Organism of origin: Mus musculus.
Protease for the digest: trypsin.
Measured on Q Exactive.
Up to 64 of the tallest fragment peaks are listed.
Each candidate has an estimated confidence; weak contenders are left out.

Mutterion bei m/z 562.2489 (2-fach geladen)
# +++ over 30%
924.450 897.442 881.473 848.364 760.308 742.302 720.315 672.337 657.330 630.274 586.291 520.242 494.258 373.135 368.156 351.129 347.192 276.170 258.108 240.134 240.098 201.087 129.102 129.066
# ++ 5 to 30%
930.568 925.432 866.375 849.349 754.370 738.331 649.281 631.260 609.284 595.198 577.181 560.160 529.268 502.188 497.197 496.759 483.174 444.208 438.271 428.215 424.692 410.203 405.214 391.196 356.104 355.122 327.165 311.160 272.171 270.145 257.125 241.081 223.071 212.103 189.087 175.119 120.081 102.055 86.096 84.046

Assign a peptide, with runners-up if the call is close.
EQQEDFKEA (0.99)

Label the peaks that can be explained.
y3 347.192
y4 494.258
y5 609.284
y6 738.331
y7 866.375
b2 258.108
y2-H2O 201.087
y6-H2O 720.315
y7-H2O 848.364
y7-NH3 849.349
y7-H2O 2+ 424.692
b2-H2O 240.098
b2-NH3 241.081
b3-H2O 368.156
b4-H2O 497.197
a1 102.055
internal QED-H2O 355.122
internal QED 373.135
internal DFK 391.196
internal FKE 405.214
internal EDFK 520.242
immonium F 120.081

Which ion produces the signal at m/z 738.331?
Peak at m/z 738.331, assigned y6: the last 6 residues (EDFKEA), charge 1+.

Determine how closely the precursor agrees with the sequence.
m/z (calc) = 562.2487; error = +0.3 ppm.

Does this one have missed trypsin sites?
Uncut after K7; total 1.